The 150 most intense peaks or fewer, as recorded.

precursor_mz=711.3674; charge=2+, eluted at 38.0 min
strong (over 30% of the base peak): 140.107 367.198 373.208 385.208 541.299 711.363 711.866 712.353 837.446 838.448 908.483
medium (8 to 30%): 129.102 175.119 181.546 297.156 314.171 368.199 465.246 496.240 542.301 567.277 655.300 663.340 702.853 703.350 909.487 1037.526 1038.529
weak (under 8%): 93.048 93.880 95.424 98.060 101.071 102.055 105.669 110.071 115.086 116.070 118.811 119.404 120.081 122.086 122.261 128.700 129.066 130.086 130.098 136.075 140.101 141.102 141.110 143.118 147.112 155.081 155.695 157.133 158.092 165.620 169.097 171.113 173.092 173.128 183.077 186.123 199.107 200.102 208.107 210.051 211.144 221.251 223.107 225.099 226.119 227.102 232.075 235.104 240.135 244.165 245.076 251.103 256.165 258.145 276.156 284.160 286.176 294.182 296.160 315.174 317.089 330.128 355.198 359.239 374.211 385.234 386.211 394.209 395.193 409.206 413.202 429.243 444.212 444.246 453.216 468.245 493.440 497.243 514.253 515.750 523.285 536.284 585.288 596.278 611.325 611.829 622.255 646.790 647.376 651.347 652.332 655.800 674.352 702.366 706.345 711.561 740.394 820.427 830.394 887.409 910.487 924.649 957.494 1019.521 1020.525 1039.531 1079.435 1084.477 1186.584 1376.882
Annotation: 101.071 [Q immonium] | 102.055 [a1] | 129.102 [y1-H2O] | 130.086 [y1-NH3] | 141.102 [internal AP-CO] | 147.112 [y1] | 169.097 [internal AP] | 173.092 [a2] | 183.077 [b2-H2O] | 199.107 [internal PE-CO] | 200.102 [internal AQ] | 226.119 [internal QP] | 227.102 [internal PE] | 240.135 [internal APA] | 256.165 [internal AK(+56.03)] | 258.145 [y2-H2O] | 276.156 [y2] | 286.176 [internal K(+56.03)E-CO] | 296.160 [internal K(+56.03)E-H2O] | 297.156 [internal PAQ] | 314.171 [internal K(+56.03)E] | 315.174 [internal K(+56.03)E isotope] | 355.198 [y3-H2O] | 367.198 [b3-H2O] | 368.199 [b3-H2O isotope] | 373.208 [y3] | 374.211 [y3 isotope] | 385.208 [b3] | 386.211 [b3 isotope] | 394.209 [internal PAQP] | 395.193 [internal PAPE] | 444.246 [y4] | 465.246 [internal PAQPA] | 496.240 [b4-H2O] | 497.243 [b4-H2O isotope] | 514.253 [b4] | 523.285 [y5-H2O] | 541.299 [y5] | 542.301 [y5 isotope] | 567.277 [b5-H2O] | 585.288 [b5] | 611.325 [y11++] | 611.829 [y11++ isotope] | 651.347 [y6-H2O] | 652.332 [y6-NH3] | 702.366 [p-H2O++] | 702.853 [p-NH3++] | 703.350 [p-NH3++ isotope] | 711.363 [p++] | 711.866 [p++ isotope] | 740.394 [y7] | 820.427 [y8-NH3] | 837.446 [y8] | 838.448 [y8 isotope] | 908.483 [y9] | 909.487 [y9 isotope] | 910.487 [y9 2nd isotope] | 1019.521 [y10-H2O] | 1020.525 [y10-H2O isotope] | 1037.526 [y10] | 1038.529 [y10 isotope] | 1039.531 [y10 2nd isotope]
What it could be:
- EAK(+56.03)EAPAQPAPEK (confidence 0.90)
Mods: propionylation on K3
Elemental formula: C62H100N16O22
Precursor error: +0.3 ppm
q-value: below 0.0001
From protein: Splicing factor 3A subunit 2 (SF3A2, Q15428)
Position in protein: 89-101
Taxon: Homo sapiens
Measured neutral mass: 1420.720 Da
Order not fixed by the main ion series: E1-A2, A7-Q8

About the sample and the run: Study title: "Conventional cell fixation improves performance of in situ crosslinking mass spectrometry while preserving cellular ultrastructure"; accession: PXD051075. Species in the dataset: Escherichia coli and Homo sapiens. Conditions of this sample: strain: A549; material: cells; treatment: 4% formaldehyde fixation; dose: 1 mM labeling reagent; time: 30 min labeling; medium: Ham's F-12K with 10% FBS. Digestion was done with trypsin. For these measurements the instrument was Orbitrap Eclipse and fragmentation was done by HCD.